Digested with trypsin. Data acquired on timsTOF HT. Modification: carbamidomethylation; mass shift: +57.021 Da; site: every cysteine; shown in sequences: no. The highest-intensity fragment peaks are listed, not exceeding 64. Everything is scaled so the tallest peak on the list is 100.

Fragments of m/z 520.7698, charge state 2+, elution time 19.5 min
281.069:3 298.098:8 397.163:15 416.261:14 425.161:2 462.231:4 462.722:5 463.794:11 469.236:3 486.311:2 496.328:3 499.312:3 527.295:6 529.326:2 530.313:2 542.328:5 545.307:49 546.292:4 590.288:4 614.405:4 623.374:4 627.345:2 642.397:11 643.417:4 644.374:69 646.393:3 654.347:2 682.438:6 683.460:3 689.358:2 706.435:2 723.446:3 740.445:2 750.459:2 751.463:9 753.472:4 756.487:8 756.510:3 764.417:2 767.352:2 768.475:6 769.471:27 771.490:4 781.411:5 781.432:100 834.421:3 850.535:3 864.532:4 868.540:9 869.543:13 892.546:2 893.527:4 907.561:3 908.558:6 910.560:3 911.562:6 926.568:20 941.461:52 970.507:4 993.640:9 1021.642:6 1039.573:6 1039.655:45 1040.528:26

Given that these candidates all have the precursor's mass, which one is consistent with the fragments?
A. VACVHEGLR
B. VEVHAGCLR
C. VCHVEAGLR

C, that is, VCHVEAGLR.

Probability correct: 99%
Annotated peaks: int(CH) (298.098), b3 (397.163), y4 (416.261), y8-H2O^2+ (462.231), y8-NH3^2+ (462.722), y5-H2O (527.295), y5 (545.307), y6-NH3 (627.345), y6 (644.374), y7 (781.432), y8 (941.461), p (1040.528)